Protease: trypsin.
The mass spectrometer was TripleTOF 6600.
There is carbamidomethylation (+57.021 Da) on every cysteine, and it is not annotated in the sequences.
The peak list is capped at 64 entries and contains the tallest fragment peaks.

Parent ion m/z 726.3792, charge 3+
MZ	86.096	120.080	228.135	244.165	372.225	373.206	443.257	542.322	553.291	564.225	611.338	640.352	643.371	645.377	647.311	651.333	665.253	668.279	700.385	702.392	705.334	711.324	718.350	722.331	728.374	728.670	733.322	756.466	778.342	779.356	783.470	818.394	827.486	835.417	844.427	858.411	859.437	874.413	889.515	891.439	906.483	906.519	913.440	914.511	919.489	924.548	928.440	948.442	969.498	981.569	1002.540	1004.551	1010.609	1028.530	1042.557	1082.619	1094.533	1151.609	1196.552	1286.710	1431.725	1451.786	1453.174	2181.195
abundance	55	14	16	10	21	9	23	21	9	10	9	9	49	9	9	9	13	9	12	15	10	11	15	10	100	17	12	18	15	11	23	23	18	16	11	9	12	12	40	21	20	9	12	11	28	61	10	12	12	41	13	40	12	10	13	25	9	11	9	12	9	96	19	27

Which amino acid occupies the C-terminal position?
Lysine, symbol K.

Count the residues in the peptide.
Residue count: 22.

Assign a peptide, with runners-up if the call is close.
DSQGNYIIGFTGPALTVAPGAK
Probability: 99%

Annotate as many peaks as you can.
86.096 immonium L/I; 120.080 immonium F; 372.225 y4; 443.257 y5; 542.322 y6; 643.371 y7; 665.253 b6; 756.466 y8; 778.342 b7; 827.486 y9; 924.548 y10; 948.442 b9; 981.569 y11; 1082.619 y12; 1196.552 b11; 1286.710 y14

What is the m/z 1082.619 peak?
The ion y12 gives the peak at m/z 1082.619; it corresponds to the last 12 residues (TGPALTVAPGAK), charge 1+.